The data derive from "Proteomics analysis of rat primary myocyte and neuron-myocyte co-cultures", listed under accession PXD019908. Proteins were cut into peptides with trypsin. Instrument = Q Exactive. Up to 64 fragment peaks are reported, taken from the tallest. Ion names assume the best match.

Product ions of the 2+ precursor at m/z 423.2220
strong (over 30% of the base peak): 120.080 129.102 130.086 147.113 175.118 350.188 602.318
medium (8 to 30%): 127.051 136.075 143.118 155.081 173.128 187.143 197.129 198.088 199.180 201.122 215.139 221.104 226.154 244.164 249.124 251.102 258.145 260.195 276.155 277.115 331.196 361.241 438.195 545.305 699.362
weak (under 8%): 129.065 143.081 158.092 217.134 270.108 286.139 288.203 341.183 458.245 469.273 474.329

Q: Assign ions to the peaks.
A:
mz,ion
129.102,y1-H2O
147.113,y1
130.086,y1-NH3
244.164,y2
249.124,b4-H2O++
258.145,b2
331.196,y3
226.154,y2-H2O
286.139,y5-NH3++

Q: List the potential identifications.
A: KEQESPK
Conf.: fairly high
Lower-ranked matches: nothing close

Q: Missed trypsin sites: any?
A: The number of missed sites is 1: after K1.

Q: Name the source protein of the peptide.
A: Phosphatidylinositol 3,4,5-trisphosphate 5-phosphatase 1 (Inpp5d, P97573), residues 1033 to 1039.

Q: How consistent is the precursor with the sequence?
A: theoretical_mz=423.2218; error=+0.5 ppm.

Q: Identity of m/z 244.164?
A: mz=244.164; ion=y2; description=the last 2 residues (PK), charge 1+